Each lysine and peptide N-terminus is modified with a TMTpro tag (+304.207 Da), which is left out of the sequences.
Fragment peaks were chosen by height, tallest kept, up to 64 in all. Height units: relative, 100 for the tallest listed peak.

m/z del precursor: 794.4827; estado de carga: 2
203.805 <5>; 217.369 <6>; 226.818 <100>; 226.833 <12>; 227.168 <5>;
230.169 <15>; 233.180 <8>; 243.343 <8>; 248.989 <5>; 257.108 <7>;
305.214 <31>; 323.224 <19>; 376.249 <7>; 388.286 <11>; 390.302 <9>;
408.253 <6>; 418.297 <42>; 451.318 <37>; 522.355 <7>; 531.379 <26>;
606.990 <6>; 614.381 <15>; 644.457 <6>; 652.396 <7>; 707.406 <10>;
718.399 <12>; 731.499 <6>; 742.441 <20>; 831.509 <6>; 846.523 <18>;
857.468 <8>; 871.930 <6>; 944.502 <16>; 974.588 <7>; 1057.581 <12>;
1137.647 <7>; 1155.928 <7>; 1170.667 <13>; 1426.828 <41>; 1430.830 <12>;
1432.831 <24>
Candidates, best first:
1. LILSN(+0.98)QYK (confident)
Mods: deamidation on N5; Formula: C61[13C]14H124N12[15N]4O20; Theoretical neutral mass: 1586.9529 Da; Share of listed intensity explained: 44%; Cleavages seen: 7 of 7; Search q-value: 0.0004
Marked peaks:
intact tag	305.214
a1	390.302
b1	418.297
y1	451.318
b2	531.379
y2	614.381
b3	644.457
b4	731.499
y3	742.441
b5	846.523
y4	857.468
y5	944.502
b6	974.588
y6	1057.581
b7	1137.647
y7	1170.667

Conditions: Enzymatic digestion was performed using trypsin. MS used: Orbitrap Fusion Lumos.